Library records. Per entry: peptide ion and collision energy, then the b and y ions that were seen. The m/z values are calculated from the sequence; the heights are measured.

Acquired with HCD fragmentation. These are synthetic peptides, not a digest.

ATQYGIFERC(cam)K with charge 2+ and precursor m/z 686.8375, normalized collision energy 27
147.113 40 y1
173.092 100 b2
301.151 250 b3
307.143 60 y2
455.234 30 y7^2
463.245 190 y3
464.214 110 b4
521.235 100 b5
536.766 160 y8^2
592.287 669 y4
600.795 519 y9^2
634.320 70 b6
651.319 350 y10^2
739.356 559 y5
852.440 200 y6
909.461 999 y7
1066.532 50 b9
1072.524 719 y8
1200.583 140 y9
1226.562 30 b10

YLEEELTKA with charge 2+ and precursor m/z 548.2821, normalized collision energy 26
218.150 120 y2
277.155 519 b2
319.198 110 y3
406.197 80 b3
410.208 10 y7^2
432.282 70 y4
466.750 40 y8^2
503.758 40 b8^2
535.240 30 b4
561.324 90 y5
664.282 30 b5
690.367 200 y6
777.367 20 b6
819.409 999 y7
878.414 40 b7
932.494 180 y8

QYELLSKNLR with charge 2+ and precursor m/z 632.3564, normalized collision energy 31
175.119 100 y1
288.203 50 y2
292.129 160 b2
365.732 60 y6^2
402.246 150 y3
421.172 190 b3
422.274 130 y7^2
486.795 110 y8^2
530.341 200 y4
534.256 50 b4
568.327 110 y9^2
617.373 999 y5
730.457 679 y6
843.541 470 y7
972.584 679 y8

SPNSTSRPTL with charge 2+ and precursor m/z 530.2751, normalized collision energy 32
132.102 40 y1
185.092 260 b2
299.135 100 b3
330.202 90 y3
386.167 50 b4
486.303 60 y4
486.759 529 y9^2
573.336 390 y5
674.383 460 y6
730.348 80 b7
761.415 789 y7
875.458 999 y8
972.511 80 y9

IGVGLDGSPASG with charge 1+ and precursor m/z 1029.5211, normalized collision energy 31
163.071 20 y2
171.113 80 b2
234.108 30 y3
270.181 60 b3
327.203 220 b4
331.161 999 y4
418.193 110 y5
440.287 70 b5
475.215 30 y6
555.314 140 b6
590.242 50 y7
612.335 30 b7
699.367 140 b8
703.326 30 y8
760.347 50 y9
796.420 10 b9
859.416 20 y10
867.457 40 b10
916.437 30 y11
954.489 20 b11

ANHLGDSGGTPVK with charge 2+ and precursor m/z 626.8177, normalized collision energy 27
147.113 100 y1
186.087 40 b2
246.181 20 y2
323.146 609 b3
343.234 240 y3
436.230 380 b4
444.282 20 y4
493.252 50 b5
501.303 10 y5
504.231 20 b11^2
534.278 999 y11^2
553.765 10 b12^2
558.325 30 y6
591.299 130 y12^2
608.279 100 b6
645.357 180 y7
695.311 20 b7
760.384 70 y8
809.354 20 b9
817.405 989 y9
910.401 120 b10
930.489 500 y10
1067.548 70 y11
1106.522 80 b12

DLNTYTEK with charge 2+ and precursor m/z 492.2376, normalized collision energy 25
147.113 30 y1
229.118 340 b2
276.155 30 y2
343.161 40 b3
377.203 80 y3
378.182 30 y6^2
434.724 20 y7^2
444.209 30 b4
540.266 110 y4
641.314 250 y5
755.357 999 y6

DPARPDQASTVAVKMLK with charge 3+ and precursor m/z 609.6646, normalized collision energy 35
147.113 909 y1
213.087 220 b2
260.197 280 y2
269.143 40 b5^2
284.124 80 b3
309.704 30 y5^2
326.656 70 b6^2
345.223 210 y6^2
390.685 809 b7^2
391.237 410 y3
394.757 230 y7^2
426.204 729 b8^2
440.225 330 b4
445.281 110 y8^2
469.720 190 b9^2
488.797 100 y9^2
519.332 420 y4
524.315 30 y10^2
537.278 280 b5
569.778 30 b11^2
605.297 50 b12^2
618.401 410 y5
652.305 340 b6
689.438 999 y6
694.384 50 y13^2
772.435 40 y14^2
780.363 390 b7
784.398 50 b15^2
788.506 370 y7
807.953 120 y15^2
851.401 270 b8
889.554 230 y8
938.433 130 b9
976.586 160 y9
1039.480 140 b10
1047.623 50 y10
1209.586 30 b12

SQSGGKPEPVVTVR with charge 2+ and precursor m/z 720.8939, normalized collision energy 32
175.119 50 y1
216.098 140 b2
303.130 50 b3
375.235 20 y3
417.173 50 b5
512.811 50 y9^2
545.268 40 b6
569.833 30 y11^2
613.349 160 y12^2
670.425 160 y6
677.378 40 y13^2
771.363 30 b8
896.520 999 y8
1024.615 40 y9
1081.636 30 y10
1138.658 70 y11
1225.690 160 y12

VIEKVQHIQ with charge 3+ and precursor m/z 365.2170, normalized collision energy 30
147.076 999 y1
260.160 290 y2
376.724 380 y6^2
397.219 470 y3
441.246 230 y7^2
497.788 460 y8^2
525.278 230 y4
624.346 669 y5
752.441 410 y6
881.484 440 y7

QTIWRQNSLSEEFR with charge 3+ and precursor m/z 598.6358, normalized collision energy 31
175.119 150 y1
230.114 100 b2
322.187 170 y2
451.230 240 y3
491.235 30 y8^2
580.273 210 y4
633.315 220 y10^2
667.305 999 y5
726.355 559 y11^2
780.389 260 y6
782.897 809 y12^2
833.421 260 y13^2
867.421 150 y7
981.464 80 y8

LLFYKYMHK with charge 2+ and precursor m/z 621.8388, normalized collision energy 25
147.113 303 y1
227.175 394 b2
284.172 61 y2
374.244 91 b3
508.755 999 y7^2
565.297 424 y8^2
578.276 121 y4
706.370 212 y5
869.434 272 y6
1016.502 696 y7
1096.565 212 b8

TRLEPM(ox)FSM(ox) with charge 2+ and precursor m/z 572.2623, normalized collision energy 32
166.053 779 y1
253.085 689 y2
258.156 90 b2
299.171 190 b5^2
371.240 50 b3
372.689 210 b6^2
400.154 160 y3
446.223 50 b7^2
489.739 50 b8^2
500.283 999 b4
547.189 20 y4
597.336 90 b5
644.242 240 y5
744.371 649 b6
891.439 310 b7
978.471 230 b8